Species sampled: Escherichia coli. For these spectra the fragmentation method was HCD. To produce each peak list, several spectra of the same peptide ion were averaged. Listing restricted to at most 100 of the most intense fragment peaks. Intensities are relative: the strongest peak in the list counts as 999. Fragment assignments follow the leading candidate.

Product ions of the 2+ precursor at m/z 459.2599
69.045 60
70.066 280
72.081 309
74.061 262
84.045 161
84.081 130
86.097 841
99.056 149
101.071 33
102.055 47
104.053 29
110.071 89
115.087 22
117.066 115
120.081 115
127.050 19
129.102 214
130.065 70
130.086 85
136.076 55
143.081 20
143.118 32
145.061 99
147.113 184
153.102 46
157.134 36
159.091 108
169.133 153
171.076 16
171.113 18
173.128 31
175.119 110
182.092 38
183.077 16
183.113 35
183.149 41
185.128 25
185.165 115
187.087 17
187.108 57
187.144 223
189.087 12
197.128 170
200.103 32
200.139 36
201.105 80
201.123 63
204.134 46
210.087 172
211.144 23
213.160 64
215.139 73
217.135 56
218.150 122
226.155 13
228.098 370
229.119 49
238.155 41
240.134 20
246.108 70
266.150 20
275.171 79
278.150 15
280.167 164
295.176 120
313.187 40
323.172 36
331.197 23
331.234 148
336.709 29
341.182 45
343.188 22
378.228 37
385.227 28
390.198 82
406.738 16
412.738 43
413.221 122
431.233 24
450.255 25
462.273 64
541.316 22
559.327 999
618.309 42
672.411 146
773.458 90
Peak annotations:
147.11 y1 +K
218.15 y2 +A
331.23 y3 +L
462.27 y4 +M
559.33 y5 +P
280.17 y5^2
672.41 y6 +L
336.71 y6^2
773.46 y7 +T
145.06 b2 +GS
246.11 b3 +T
129.10 y1-H2O
130.09 y1-NH3
200.14 y2-H2O
201.12 y2-NH3
378.23 y7-H2O^2
127.05 b2-H2O
228.10 b3-H2O
341.18 b4-H2O
117.07 a2
450.26 prec-H2O^2
157.13 int LA-CO
171.08 int ST-H2O
183.15 int LP-CO
185.13 int LA
187.14 int TL-CO
189.09 int ST
197.13 int TL-H2O
211.14 int LP
215.14 int TL
413.22 int PMLA
70.07 imm P
74.06 imm T
84.08 imm K-NH3
86.10 imm L/I
104.05 imm M
Plausible peptides:
1. GSTLPMLAK (99%)
Molecular formula: C40H72N10O12S
Calculated mass: 916.5052 Da
Protein: NAD-dependent dihydropyrimidine dehydrogenase subunit PreA (preA, P25889)
Protein positions: 166-174
Species: Escherichia coli
Residues the ladder does not order: G1-S2